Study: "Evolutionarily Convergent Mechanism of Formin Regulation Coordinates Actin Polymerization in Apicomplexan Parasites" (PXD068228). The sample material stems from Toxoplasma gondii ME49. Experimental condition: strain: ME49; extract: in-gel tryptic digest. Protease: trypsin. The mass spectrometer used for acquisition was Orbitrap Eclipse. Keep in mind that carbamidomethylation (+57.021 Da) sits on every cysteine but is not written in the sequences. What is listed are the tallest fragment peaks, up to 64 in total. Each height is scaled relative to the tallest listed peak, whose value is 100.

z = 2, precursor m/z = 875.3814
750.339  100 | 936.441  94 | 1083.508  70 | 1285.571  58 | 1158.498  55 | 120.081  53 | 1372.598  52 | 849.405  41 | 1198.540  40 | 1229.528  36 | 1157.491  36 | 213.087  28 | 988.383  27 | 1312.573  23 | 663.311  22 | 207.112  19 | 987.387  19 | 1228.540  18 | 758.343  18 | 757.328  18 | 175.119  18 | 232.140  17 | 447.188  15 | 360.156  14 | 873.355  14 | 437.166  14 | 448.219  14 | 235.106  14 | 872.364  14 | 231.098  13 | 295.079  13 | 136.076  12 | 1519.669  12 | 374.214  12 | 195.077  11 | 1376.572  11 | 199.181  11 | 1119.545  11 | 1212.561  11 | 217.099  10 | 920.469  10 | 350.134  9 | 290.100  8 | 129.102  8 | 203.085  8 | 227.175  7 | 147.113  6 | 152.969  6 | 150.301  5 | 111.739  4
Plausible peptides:
1) ETFSSDFSVSSQSEGR [99%]
PTMs: none
Theoretical neutral mass: 1748.7489 Da
Share of listed intensity explained: 64%
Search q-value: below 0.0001
Precursor neutral mass: 1748.748 Da
Matched peaks: 750.339 [y7]; 936.441 [y9]; 1083.508 [y10]; 1285.571 [y12]; 120.081 [imm F]; 1372.598 [y13]; 849.405 [y8]; 1198.540 [y11]; 213.087 [b2-H2O]; 663.311 [y6]; 207.112 [internal-FS-CO]; 175.119 [y1]; 232.140 [y2]; 447.188 [b4-H2O]; 360.156 [b3-H2O]; 437.166 [internal-FSSD]; 448.219 [y4]; 235.106 [internal-FS]; 231.098 [b2]; 1519.669 [y14]; 217.099 [internal-FS-H2O]; 350.134 [internal-SDF]; 290.100 [internal-SSD]